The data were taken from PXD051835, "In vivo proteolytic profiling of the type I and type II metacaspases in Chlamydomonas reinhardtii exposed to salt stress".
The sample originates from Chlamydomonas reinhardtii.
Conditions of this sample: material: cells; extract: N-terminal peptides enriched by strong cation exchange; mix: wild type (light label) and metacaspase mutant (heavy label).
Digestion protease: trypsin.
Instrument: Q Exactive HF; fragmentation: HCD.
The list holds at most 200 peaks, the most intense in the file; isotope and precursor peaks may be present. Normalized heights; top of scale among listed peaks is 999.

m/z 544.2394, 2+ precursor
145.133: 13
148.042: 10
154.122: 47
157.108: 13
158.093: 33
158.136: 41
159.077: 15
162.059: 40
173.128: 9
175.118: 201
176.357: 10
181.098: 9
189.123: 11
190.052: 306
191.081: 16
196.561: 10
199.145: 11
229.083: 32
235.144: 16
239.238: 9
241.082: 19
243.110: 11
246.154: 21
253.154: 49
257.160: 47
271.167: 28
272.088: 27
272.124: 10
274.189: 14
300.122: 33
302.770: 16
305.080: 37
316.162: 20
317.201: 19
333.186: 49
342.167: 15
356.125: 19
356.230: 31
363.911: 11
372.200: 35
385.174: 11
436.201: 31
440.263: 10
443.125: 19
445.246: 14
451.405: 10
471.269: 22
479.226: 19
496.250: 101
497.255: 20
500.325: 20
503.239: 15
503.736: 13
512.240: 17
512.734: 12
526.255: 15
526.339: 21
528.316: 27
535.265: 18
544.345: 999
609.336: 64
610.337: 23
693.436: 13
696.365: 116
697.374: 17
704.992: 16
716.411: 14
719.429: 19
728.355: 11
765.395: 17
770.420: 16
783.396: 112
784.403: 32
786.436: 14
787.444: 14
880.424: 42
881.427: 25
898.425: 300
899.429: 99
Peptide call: [Acetyl]-M[Oxidation]DSSLYSAR 99%
Calculated mass: 1086.4652 Da; Explained intensity: 45%; Backbone bonds with an ion: 8 of 8; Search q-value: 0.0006; Taxon: Chlamydomonas reinhardtii; Precursor neutral mass: 1086.464 Da
Peaks accounted for:
ion	m/z
y_1-H2O+	157.11
y_1-NH3+	158.09
internal SA	159.08
a_1+	162.06
y_1+	175.12
b_1+	190.05
b_2-CH4SO+	241.08
y_2+	246.15
b_2+	305.08
y_3-NH3+	316.16
y_3+	333.19
y_4-NH3+	479.23
y_4+	496.25
y_4+ isotope	497.26
prec-CH4SO++	512.24
y_5+	609.34
y_5+ isotope	610.34
y_6+	696.37
y_6+ isotope	697.37
y_7+	783.40
y_7+ isotope	784.40
y_8+	898.43
y_8+ isotope	899.43